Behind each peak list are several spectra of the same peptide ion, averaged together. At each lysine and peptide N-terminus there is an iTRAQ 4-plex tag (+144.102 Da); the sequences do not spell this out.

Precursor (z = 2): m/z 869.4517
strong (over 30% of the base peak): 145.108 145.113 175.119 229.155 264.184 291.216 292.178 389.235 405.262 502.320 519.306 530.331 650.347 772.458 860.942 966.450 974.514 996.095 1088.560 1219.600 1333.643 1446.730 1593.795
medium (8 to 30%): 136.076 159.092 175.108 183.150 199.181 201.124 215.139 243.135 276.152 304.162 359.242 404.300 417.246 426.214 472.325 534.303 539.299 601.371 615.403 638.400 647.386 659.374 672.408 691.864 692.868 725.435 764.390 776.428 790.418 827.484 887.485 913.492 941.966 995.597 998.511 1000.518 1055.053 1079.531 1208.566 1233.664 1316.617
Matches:
#1 FLNMNSDIELIER, probability 0.99
Modified residues: only the fixed ones
Chemical formula: C73[13C]3H124N19[15N]O24S
Monoisotopic mass: 1736.8889 Da
Matched intensity: 58%
Residues whose order the peaks leave open: none
Matched peaks: y1 = 175.119, y2 = 304.162, y3 = 417.246, y4 = 530.331, y5 = 659.374, y6 = 772.458, y7 = 887.485, y8 = 974.514, y9 = 1088.560, y10 = 1219.600, y11 = 1333.643, y12 = 1446.730, b1 = 292.178, b2 = 405.262, b3 = 519.306, b4 = 650.347, b5 = 764.390, b7 = 966.450, b8 = 1079.531, b9 = 1208.566, y11-NH3 = 1316.617, a1 = 264.184, p-NH3^2+ = 860.942, int IE-CO = 215.139, int IE = 243.135, whole tag = 145.108

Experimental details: The analysed material came from Plasmodium falciparum. The fragmentation method was HCD.